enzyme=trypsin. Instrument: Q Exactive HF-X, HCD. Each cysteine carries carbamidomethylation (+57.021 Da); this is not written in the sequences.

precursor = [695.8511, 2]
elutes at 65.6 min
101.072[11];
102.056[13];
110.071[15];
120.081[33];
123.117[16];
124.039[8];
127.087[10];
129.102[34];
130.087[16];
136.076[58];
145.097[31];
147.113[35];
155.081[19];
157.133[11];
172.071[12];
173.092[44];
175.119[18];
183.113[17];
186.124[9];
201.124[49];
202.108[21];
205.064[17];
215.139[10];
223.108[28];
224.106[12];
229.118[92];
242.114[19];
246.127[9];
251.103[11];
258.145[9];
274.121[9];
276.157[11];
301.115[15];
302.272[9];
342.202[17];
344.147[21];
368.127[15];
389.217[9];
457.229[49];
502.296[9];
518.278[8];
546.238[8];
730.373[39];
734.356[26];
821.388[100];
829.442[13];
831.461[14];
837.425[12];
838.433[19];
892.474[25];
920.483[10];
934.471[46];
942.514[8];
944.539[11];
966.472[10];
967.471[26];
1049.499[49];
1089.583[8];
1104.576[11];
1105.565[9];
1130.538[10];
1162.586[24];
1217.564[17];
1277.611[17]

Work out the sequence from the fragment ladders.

Precursor record: m/z 695.8511 | charge 2+ | neutral mass 1389.688 Da.

Series: y; read from: C-terminus; start: water plus a proton (19.018):
y1 147.113: +128.095 = K
y2 276.157: +129.044 = E
y4 518.278: +242.121 = a gap consistent with E + L/I, or K + N, or N + Q
y6 734.356: +216.078 = a gap consistent with D + T, or E + S
y7 821.388: +87.032 = S
y8 934.471: +113.083 = L/I
y9 1049.499: +115.028 = D
y10 1162.586: +113.087 = L/I
y11 1277.611: +115.025 = D
From the final y ion to the full peptide (MH+): 113.08 = L/I

The b-ion series, read from the N-terminus, with a start of 1.007 (one proton):
b2 229.118: +228.111 = a gap consistent with D + L/I, or E + V, or M + P
b3 342.202: +113.084 = L/I
b4 457.229: +115.027 = D

Combined: LDLDLS[216.078 Da][242.121 Da]EK. These steps give only the mass of each gap. Mass does not tell L from I, so L stands for either.

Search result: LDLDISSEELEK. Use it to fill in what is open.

The gap of 216.078 is SE, calculated 216.075.
The gap of 242.121 is EL, calculated 242.127.
Calculated mass 1389.688 Da; observed 1389.688 Da.

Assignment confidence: 99%
Matched peaks: y7 = 821.388, b2 = 229.118, a2 = 201.124, b4 = 457.229, y9 = 1049.499, y8 = 934.471, y1 = 147.113, y1-18 = 129.102, y6 = 734.356, y10 = 1162.586, internal DLD = 344.147, y11 = 1277.611, b3 = 342.202, y1-17 = 130.087, immonium E = 102.056, y2 = 276.157, y2-18 = 258.145, y4 = 518.278
Likely co-fragmented peptide: TAICIDTIINQK/2 at m/z 695.37, with b2 = 173.092, y3 = 389.217, y4 = 502.296, y7 = 831.461, y8 = 944.539, y9 = 1104.576